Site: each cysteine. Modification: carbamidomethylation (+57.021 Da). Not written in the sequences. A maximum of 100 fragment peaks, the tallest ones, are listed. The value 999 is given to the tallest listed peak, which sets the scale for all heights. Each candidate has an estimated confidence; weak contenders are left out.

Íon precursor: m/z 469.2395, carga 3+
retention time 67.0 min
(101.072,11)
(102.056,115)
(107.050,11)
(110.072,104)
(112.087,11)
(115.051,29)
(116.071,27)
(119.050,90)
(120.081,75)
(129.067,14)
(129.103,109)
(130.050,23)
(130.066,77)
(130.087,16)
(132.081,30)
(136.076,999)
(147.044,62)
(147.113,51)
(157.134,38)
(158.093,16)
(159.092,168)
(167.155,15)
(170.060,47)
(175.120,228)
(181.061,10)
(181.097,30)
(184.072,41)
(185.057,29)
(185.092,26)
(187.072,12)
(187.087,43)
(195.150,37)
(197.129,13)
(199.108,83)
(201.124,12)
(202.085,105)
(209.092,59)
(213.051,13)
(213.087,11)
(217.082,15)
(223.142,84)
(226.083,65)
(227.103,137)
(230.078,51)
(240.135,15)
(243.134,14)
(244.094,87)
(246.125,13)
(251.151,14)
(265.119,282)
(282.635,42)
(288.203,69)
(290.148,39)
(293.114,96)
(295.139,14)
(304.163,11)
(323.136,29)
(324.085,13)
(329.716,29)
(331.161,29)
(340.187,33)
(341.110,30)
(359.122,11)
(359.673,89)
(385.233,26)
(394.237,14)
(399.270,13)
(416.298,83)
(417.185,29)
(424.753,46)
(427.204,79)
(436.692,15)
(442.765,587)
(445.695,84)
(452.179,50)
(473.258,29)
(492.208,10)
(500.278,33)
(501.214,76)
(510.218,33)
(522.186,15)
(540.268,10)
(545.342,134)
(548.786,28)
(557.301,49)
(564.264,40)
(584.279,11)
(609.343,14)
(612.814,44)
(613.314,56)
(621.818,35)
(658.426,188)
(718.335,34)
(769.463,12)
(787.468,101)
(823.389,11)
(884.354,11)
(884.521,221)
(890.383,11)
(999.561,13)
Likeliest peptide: YENDPELEKIR
Assignment confidence: confident
Modified residues: none
Formula: C61H96N16O22
Monoisotopic mass: 1404.6885 Da
Mass error: +5.8 ppm
Intensity explained: 63%
Bond coverage: 10 of 10
Protein match: Acireductone dioxygenase (ADI1, Q9BV57)
Species: Homo sapiens
Neutral mass: 1404.697 Da
Residues whose order the peaks leave open: none
Marked peaks: 102.056: immonium E | 112.087: immonium R-NH3 | 136.076: immonium Y | 158.093: y1-NH3 | 175.120: y1 | 185.092: int. DP-CO | 199.108: int. PE-CO | 209.092: int. PE-H2O | 213.087: int. DP | 226.083: int. EN-H2O | 227.103: int. PE | 230.078: int. ND | 243.134: int. EL | 244.094: int. EN | 265.119: a2 | 288.203: y2 | 293.114: b2 | 329.716: y5^2 | 340.187: int. PEL | 341.110: int. END-H2O | 359.122: int. END | 385.233: y6-H2O^2 | 394.237: y6^2 | 399.270: y3-NH3 | 416.298: y3 | 442.765: y7^2 | 500.278: y8^2 | 522.186: b4 | 545.342: y4 | 548.786: y9-NH3^2 | 557.301: y9^2 | 612.814: y10-H2O^2 | 613.314: y10-H2O^2+i | 621.818: y10^2 | 658.426: y5 | 769.463: y6-H2O | 787.468: y6 | 884.521: y7

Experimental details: Organism: Homo sapiens. Experimental condition: method: Q Exactive, LC-MS/MS. Cleaved with trypsin. Note that fragmentation was by HCD.